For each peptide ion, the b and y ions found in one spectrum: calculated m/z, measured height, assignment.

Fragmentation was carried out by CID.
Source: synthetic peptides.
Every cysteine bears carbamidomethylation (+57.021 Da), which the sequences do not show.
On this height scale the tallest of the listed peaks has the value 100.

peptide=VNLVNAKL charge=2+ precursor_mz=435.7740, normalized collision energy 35
132.102   4 = y1
214.119   66 = b2
260.197   7 = y2
327.203   37 = b3
329.218   3 = y6²⁺
331.234   7 = y3
370.227   9 = b7²⁺
386.240   5 = y7²⁺
426.271   44 = b4
445.277   46 = y4
540.314   3 = b5
544.345   74 = y5
611.351   8 = b6
657.429   100 = y6
739.446   14 = b7
771.472   16 = y7

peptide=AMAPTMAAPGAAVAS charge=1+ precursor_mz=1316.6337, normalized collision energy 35
472.222   1 = b5
572.304   92 = y7
603.263   2 = b6
643.341   21 = y8
674.300   6 = b7
714.378   4 = y9
745.337   20 = b8
842.390   3 = b9
845.419   2 = y10
899.411   6 = b10
970.448   36 = b11
1041.486   43 = b12
1043.519   38 = y12
1114.556   23 = y13
1140.554   98 = b13
1211.591   100 = b14

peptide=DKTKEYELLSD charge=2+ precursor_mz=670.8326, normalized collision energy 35
221.077   22 = y2
244.129   16 = b2
334.161   11 = y3
345.177   7 = b3
383.193   5 = b6²⁺
447.245   10 = y4
473.272   12 = b4
498.748   6 = y8²⁺
504.256   27 = b8²⁺
549.272   5 = y9²⁺
560.798   100 = b9²⁺
576.288   18 = y5
602.314   14 = b5
604.314   66 = b10²⁺
613.319   64 = y10²⁺
739.351   19 = y6
765.378   41 = b6
868.393   12 = y7
894.420   49 = b7
996.488   10 = y8
1007.504   62 = b8
1097.536   33 = y9
1120.589   74 = b9

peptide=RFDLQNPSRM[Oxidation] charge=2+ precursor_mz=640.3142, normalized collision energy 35
304.177   7 = b2
322.154   3 = y2
330.677   2 = b5²⁺
387.698   2 = b6²⁺
419.204   100 = b3
436.225   1 = b7²⁺
488.729   2 = y8²⁺
506.239   8 = y4
532.288   7 = b4
557.791   63 = b9²⁺
620.282   3 = y5
660.346   13 = b5
748.341   3 = y6
774.389   37 = b6
861.425   61 = y7
871.442   1 = b7
958.474   9 = b8
976.452   6 = y8
1114.575   4 = b9
1123.520   4 = y9

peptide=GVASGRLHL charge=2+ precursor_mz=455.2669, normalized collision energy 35
157.097   14 = b2
228.134   7 = b3
269.161   7 = y2
269.677   3 = y4²⁺
298.187   5 = y5²⁺
315.166   3 = b4
321.190   5 = b7²⁺
341.703   22 = y6²⁺
372.188   2 = b5
377.222   92 = y7²⁺
382.245   3 = y3
389.720   100 = b8²⁺
426.756   5 = y8²⁺
528.289   4 = b6
538.346   2 = y4
595.367   23 = y5
641.373   12 = b7
682.399   36 = y6
753.437   55 = y7
778.432   3 = b8